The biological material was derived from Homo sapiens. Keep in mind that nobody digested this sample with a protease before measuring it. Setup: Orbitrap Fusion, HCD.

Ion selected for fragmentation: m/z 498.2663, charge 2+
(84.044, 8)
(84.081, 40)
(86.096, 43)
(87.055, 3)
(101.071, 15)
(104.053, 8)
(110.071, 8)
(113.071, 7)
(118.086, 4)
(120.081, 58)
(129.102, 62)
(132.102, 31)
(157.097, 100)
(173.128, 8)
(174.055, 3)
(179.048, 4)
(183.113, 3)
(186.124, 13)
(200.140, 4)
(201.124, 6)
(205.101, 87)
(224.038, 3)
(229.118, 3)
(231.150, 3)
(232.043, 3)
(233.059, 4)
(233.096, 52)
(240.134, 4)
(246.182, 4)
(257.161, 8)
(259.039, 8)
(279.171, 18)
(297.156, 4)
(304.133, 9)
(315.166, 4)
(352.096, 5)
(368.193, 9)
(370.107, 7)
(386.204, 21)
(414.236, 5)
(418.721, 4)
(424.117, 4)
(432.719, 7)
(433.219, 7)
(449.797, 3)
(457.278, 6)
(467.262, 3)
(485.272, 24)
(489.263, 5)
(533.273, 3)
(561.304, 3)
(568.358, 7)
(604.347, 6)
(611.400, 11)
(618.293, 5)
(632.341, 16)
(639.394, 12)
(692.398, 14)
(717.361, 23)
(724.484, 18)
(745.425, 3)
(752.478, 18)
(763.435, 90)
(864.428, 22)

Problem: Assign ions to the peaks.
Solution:
84.044 → E-H2O immonium
84.081 → K-NH3 immonium
86.096 → L/I immonium
104.053 → M immonium
120.081 → F immonium
132.102 → y(1)
186.124 → internal GK
201.124 → internal EV-CO
205.101 → a(2)
229.118 → internal EV
233.096 → b(2)
257.161 → internal AGK
279.171 → y(2)
297.156 → internal GKE-H2O
304.133 → b(3)
315.166 → internal GKE
386.204 → internal AGKE
414.236 → internal GKEV
432.719 → b(8)++
433.219 → b(8)++ isotope
489.263 → precursor-H2O++
618.293 → b(6)
692.398 → y(6)
717.361 → b(7)
745.425 → y(7)-H2O
763.435 → y(7)
864.428 → b(8)

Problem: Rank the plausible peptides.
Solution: TMAGKEVFL [confident, 99%]

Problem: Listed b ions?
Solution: b2, b3, b6, b7 and b8.